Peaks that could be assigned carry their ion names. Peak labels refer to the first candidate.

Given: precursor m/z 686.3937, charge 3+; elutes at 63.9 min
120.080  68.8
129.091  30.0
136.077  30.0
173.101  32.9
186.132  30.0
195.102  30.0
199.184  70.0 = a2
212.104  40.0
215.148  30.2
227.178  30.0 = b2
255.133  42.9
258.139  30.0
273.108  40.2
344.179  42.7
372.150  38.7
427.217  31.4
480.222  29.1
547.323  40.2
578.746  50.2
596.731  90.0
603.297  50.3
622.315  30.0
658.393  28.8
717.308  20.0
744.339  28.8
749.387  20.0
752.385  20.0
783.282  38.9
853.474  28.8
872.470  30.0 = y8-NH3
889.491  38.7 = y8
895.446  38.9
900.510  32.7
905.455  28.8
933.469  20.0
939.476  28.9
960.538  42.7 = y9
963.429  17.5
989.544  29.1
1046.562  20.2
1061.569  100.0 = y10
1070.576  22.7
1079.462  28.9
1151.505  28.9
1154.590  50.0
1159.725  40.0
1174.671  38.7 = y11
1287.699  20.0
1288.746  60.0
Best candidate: LLSQGATVILTASNVSQARK - strong
Mods: none
Precursor mass error: -2.3 ppm
Bond coverage: 5 of 19
From protein: 3-oxoacyl-(Acyl-carrier-protein) synthase (Cgl0836, Q8NS46)
Protein positions: 2043-2062
Neutral mass: 2056.159 Da

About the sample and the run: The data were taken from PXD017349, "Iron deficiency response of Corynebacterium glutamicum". The origin of the sample is Corynebacterium glutamicum ATCC 13032. Recorded for this sample: strain: ATCC 13032; genotype: wild type; material: cells; medium: glucose minimal medium; time: late exponential phase; treatment: regular iron; dose: 36 µM iron. Digestion: trypsin. The instrument was TripleTOF 6600.